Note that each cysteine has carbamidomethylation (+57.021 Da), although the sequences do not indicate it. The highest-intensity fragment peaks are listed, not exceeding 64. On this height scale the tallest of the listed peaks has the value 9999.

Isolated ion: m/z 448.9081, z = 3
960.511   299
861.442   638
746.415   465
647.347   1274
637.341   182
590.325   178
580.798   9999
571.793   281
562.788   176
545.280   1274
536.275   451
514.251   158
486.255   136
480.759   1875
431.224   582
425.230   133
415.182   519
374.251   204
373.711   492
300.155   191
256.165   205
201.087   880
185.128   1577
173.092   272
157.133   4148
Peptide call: AIAEVDVGTDKAR
Conf.: high, 99%
Mods: none
Elemental formula: C56H97N17O21
Calculated monoisotopic mass: 1343.7045 Da
Mass error: -1.5 ppm
Interpreted peaks: y(11)++ at 580.798, a(2) at 157.133, y(9)++ at 480.759, b(2) at 185.128, y(10)++ at 545.280, y(6) at 647.347, int(AE) at 201.087, y(8) at 861.442, y(8)++ at 431.224, int(AEVD) at 415.182, y(7)++ at 373.711, y(7) at 746.415, y(10)-H2O++ at 536.275, y(9) at 960.511, y(11)-H2O++ at 571.793, int(AE-CO) at 173.092, b(3) at 256.165, y(3) at 374.251, int(AEV) at 300.155, y(12)++ at 637.341, y(5) at 590.325, y(12)+++ at 425.230

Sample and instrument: Conditions of this sample: run type: standard. Spectra were acquired by HCD fragmentation. The peptides are synthetic standards.